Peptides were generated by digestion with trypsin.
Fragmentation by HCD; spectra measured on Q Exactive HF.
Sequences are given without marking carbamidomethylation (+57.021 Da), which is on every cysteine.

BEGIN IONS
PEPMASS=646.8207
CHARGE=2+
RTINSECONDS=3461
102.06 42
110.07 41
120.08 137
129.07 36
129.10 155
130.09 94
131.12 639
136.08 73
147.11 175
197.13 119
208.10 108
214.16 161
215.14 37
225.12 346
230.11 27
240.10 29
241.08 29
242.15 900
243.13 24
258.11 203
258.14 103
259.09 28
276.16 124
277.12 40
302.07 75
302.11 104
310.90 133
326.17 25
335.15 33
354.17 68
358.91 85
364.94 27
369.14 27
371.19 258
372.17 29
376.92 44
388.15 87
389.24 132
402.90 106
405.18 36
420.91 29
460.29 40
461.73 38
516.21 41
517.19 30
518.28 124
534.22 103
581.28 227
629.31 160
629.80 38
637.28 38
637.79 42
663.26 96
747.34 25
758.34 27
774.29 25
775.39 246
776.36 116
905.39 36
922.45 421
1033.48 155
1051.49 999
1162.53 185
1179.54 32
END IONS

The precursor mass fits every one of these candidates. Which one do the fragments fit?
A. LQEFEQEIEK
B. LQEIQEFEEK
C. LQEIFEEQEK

Option A.

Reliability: 0.99
Peak labels:
102.06  Imm-E
120.08  Imm-F
129.10  y1-18
130.09  y1-17
147.11  y1
214.16  a2
225.12  b2-17
230.11  int(QE-28)
240.10  int(QE-18)
242.15  b2
258.11  int(QE)
258.14  y2-18
276.16  y2
277.12  int(EF)
354.17  b3-17
371.19  b3
389.24  y3
405.18  int(QEF)
461.73  y7^2
518.28  y4
534.22  int(QEFE)
581.28  y9-18^2
629.31  y5-17
758.34  b6-17
775.39  y6
922.45  y7
1033.48  y8-18
1051.49  y8
1162.53  y9-17
1179.54  y9